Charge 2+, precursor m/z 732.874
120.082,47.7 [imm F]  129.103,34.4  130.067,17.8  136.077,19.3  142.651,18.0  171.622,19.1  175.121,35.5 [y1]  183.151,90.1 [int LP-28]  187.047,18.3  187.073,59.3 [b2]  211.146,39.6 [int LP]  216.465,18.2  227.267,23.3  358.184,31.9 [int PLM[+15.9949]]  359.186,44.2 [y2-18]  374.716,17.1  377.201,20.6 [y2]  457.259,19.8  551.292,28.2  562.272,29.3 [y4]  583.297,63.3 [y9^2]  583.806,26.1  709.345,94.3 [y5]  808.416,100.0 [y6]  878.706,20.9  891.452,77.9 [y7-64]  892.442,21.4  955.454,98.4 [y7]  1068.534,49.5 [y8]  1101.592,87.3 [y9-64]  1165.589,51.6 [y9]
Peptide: EGLPLM[+15.9949]VFANW[+15.9949]R
P(correct): 0.75
Runners-up: -

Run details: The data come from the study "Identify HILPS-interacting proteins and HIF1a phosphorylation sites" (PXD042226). The sample was prepared from Homo sapiens. The sample: material: RNA pull-down eluate; treatment: bait: biotinylated antisense HILPS RNA (control). The digest was prepared with trypsin. Which instrument and fragmentation? Q Exactive and HCD.